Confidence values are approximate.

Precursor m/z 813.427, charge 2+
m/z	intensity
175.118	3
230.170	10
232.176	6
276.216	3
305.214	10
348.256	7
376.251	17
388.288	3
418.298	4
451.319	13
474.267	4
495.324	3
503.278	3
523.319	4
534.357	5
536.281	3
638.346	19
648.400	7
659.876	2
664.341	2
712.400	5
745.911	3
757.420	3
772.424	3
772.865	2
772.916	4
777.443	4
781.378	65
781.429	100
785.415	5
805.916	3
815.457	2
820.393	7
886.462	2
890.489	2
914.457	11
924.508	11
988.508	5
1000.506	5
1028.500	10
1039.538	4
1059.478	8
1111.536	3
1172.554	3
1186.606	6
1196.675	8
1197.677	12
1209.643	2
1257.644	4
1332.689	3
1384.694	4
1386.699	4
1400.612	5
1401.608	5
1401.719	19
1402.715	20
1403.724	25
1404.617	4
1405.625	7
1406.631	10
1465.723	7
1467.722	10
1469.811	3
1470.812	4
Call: [+304.2071]-AFDFENM[+15.9949]K[+304.2071] (very strong)
PTMs: a TMTpro tag on the N-terminus, oxidation on M7 and a TMTpro tag on K8; Bond coverage: 7 of 7; Species: Homo sapiens; Termini: one end was not made by the enzyme
Matched peaks: y1+ +K[+304.2071] at 451.32 | y3+ +NM[+15.9949] at 712.40 | y5+ +FE at 988.51 | b1+ +[+304.2071]-A at 376.25 | b2+ +F at 523.32 | b3+ +D at 638.35 | b4+ +F at 785.42 | b5+ +E at 914.46 | b6+ +N at 1028.50 | y2-CH4SO+ at 534.36 | y3-CH4SO+ at 648.40 | y4-CH4SO+ at 777.44 | y5-CH4SO+ at 924.51 | y6-CH4SO+ at 1039.54 | y7-CH4SO+ at 1186.61 | b7-CH4SO+ at 1111.54 | a1+ at 348.26 | a2+ at 495.32 | a4+ at 757.42 | a5+ at 886.46 | a6+ at 1000.51 | precursor-CH4SO++ at 781.43 | tag ion at 305.21

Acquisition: Sample source (organism): Homo sapiens. The sample: strain: GSC456; material: glioblastoma stem cells; health: glioblastoma; fraction: 04. The peptides result from digestion with trypsin. Note that the data were acquired on Orbitrap Fusion Lumos with HCD fragmentation.